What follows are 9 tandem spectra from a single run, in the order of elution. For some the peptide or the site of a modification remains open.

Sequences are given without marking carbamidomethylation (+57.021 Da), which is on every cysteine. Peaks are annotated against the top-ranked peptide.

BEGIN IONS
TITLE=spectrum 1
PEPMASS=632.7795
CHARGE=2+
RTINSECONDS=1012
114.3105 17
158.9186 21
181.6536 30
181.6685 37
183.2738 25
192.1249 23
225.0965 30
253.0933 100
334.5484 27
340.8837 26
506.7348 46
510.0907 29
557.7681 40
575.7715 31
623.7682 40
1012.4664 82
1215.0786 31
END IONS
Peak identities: {"y9": 1012.4664, "y9^2+": 506.7348, "b2": 253.0933, "a2": 225.0965, "parent-H2O^2+": 623.7682}
Best match: DHPSHEGACVR, low
Measured neutral mass: 1263.544 Da

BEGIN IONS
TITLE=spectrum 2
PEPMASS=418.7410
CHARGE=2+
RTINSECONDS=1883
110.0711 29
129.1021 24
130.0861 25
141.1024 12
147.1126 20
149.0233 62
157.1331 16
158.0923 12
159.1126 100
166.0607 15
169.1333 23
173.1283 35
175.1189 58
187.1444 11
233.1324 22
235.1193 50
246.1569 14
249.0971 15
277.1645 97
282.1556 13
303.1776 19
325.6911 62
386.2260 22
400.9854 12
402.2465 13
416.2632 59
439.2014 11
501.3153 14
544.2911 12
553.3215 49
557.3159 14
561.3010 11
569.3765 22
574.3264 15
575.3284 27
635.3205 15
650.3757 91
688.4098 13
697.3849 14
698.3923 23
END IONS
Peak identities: {"y1": 175.1189, "y2": 303.1776, "y3": 416.2632, "y4": 553.3215, "y4^2+": 277.1645, "y5": 650.3757, "y5^2+": 325.6911, "y1-NH3": 158.0923, "a2": 159.1126, "int PH": 235.1193, "immonium H": 110.0711}
Best match: SVPHLQR, high
Mods: none
Measured neutral mass: 835.467 Da
Residues the ladder does not order: S1-V2

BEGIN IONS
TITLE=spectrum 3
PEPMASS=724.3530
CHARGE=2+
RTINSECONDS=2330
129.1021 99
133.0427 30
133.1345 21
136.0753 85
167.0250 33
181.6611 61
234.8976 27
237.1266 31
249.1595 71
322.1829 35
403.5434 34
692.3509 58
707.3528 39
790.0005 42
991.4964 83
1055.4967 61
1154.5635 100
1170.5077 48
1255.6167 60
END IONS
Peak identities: {"y6": 707.3528, "y10": 1055.4967, "y10-CH4SO": 991.4964, "y11-CH4SO": 1154.5635, "parent-CH4SO^2+": 692.3509, "immonium Y": 136.0753}
Best match: KTYGGAYIAM(ox)NSR, low
Measured neutral mass: 1446.691 Da

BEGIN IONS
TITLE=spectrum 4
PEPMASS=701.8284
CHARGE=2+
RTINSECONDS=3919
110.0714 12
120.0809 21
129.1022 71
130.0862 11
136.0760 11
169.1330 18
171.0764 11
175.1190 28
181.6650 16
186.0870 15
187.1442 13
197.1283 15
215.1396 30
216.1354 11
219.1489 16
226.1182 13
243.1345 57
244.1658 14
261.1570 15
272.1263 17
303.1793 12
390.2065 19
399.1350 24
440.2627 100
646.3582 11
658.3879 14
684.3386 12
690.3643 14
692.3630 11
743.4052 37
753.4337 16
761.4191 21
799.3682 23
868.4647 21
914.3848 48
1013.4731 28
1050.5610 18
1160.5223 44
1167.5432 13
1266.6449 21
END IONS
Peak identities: {"y1": 175.1190, "y4": 440.2627, "y6": 684.3386, "y7": 799.3682, "y8": 914.3848, "y9": 1013.4731, "y10": 1160.5223, "b2": 243.1345, "b3": 390.2065, "a2": 215.1396, "immonium F": 120.0809}
Best match: IEFVDDEDPAPR, high
Mods: none
Measured neutral mass: 1401.642 Da
Residues the ladder does not order: I1-E2, E7-D8, P9-P11

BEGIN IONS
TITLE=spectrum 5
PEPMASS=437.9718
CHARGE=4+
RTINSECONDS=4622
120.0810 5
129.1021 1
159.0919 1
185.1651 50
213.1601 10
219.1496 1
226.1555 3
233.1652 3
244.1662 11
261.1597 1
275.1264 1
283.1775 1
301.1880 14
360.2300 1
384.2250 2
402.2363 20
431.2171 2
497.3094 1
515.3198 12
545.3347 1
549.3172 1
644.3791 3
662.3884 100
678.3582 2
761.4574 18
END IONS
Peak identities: {"y4": 549.3172, "y5": 678.3582, "b2": 275.1264, "b4": 431.2171, "immonium F": 120.0810}
Best match: HHGVPNGCVLEFNLR, fairly high
Mods: only the fixed ones
Measured neutral mass: 1747.858 Da
Residues the ladder does not order: G3-V4, P5-L10, F12-R15
Likely interfering peptide: LVFLTGPK [z=2] - b2 213.1601, y2 244.1662, y3 301.1880, b3 360.2300, y4 402.2363, y5 515.3198, y6 662.3884, y7 761.4574

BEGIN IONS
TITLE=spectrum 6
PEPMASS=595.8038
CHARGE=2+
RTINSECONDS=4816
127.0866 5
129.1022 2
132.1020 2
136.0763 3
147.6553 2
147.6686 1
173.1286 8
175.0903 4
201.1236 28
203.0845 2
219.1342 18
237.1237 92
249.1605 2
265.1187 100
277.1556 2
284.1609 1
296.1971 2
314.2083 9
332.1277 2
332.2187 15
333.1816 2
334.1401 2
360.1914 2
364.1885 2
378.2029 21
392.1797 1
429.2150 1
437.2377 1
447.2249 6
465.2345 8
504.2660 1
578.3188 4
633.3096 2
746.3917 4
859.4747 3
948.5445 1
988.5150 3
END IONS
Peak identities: {"y4": 504.2660, "y5": 633.3096, "y6": 746.3917, "y7": 859.4747, "y8": 988.5150, "b2": 203.0845, "b3": 332.1277, "y1-H2O": 129.1022, "a2": 175.0903}
Best match: AMELIEEVEK, fairly high
Mods: none
Measured neutral mass: 1189.593 Da
Residues the ladder does not order: A1-M2, E7-K10

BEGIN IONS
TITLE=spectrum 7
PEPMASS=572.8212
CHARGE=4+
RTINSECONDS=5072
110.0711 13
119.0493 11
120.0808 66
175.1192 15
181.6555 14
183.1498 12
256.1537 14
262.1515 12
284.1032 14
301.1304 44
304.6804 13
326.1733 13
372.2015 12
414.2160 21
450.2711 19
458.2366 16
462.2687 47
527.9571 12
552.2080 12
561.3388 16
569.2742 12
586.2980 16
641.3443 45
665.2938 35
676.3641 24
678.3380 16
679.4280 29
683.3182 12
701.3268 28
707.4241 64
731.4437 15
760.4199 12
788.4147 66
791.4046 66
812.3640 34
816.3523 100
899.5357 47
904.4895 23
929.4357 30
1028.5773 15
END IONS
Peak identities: {"y1": 175.1192, "y6": 731.4437, "y8": 899.5357, "y8^2+": 450.2711, "y9": 1028.5773, "y14^3+": 527.9571, "b5^2+": 256.1537, "b6^2+": 304.6804, "b7": 707.4241, "a7": 679.4280}
Best match: TGVRPPVPLDEVEPASEIVKR, fairly high
Mods: none
Measured neutral mass: 2287.256 Da
Residues the ladder does not order: T1-P5, P8-V12, P14-A15, S16-K20
Likely interfering peptide: HPDSDIFLDDVTVSR [z=3] - y2 262.1515, y4 462.2687, b5 552.2080, y5 561.3388, b6 665.2938, y6 676.3641, b7 812.3640

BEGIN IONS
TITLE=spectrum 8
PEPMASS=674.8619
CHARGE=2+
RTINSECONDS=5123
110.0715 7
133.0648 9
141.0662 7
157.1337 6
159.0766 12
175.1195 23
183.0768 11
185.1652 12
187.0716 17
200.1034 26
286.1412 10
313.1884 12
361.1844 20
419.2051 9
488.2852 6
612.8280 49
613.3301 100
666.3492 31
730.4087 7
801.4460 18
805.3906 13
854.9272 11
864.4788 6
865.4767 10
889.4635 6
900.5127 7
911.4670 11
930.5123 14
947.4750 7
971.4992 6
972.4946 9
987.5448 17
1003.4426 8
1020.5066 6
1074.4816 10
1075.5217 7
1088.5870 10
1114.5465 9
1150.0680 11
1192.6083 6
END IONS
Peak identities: {"y1": 175.1195, "y8": 930.5123, "y10": 1192.6083, "b3": 419.2051, "b8": 947.4750, "b9": 1075.5217, "parent-NH3^2+": 666.3492}
Best match: RFDLMNGIQVR, high
Mods: none
Measured neutral mass: 1347.709 Da
Residues the ladder does not order: F2-D3, L4-I8
Likely interfering peptide: GEVIASTFDRPPSDHTSVAELAIER [z=4] - b2 187.0716, b3 286.1412, y6 730.4087, y7 801.4460, y8 900.5127, y9 987.5448, y10 1088.5870

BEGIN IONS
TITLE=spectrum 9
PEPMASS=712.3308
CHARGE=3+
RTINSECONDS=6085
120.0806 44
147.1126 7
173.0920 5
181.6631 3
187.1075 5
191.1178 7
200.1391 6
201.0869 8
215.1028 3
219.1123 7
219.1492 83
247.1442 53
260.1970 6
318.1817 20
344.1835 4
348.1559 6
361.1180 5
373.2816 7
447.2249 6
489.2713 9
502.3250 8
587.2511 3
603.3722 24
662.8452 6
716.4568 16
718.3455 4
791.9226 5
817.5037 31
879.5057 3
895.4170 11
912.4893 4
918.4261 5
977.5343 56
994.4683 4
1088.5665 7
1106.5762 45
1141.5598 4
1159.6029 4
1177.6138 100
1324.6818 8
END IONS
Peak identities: {"y1": 147.1126, "y8": 895.4170, "y9": 994.4683, "y10": 1141.5598, "y3-NH3": 344.1835, "a2": 200.1391, "immonium F": 120.0806}
Best match: NIYSNAEAMFVGAQYDVDK, low
Measured neutral mass: 2133.971 Da
Likely interfering peptide: VFAECTITELLK [z=2] - b2 247.1442, y2 260.1970, b3 318.1817, y3 373.2816, b4 447.2249, y4 502.3250, y5 603.3722, y6 716.4568, y7 817.5037, y8 977.5343, y9 1106.5762, y10 1177.6138, y11 1324.6818

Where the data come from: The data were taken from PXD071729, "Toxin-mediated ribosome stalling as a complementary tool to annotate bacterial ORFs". The material is from Mycobacterium tuberculosis H37Rv. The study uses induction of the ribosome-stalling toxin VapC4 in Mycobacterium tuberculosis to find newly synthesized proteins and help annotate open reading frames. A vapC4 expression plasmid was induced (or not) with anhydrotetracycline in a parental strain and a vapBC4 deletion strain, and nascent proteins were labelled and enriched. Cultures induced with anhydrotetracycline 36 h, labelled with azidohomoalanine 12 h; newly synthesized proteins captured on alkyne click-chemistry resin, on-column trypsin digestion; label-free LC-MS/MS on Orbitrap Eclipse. The sample was digested using trypsin. Instrument of acquisition: Orbitrap Eclipse.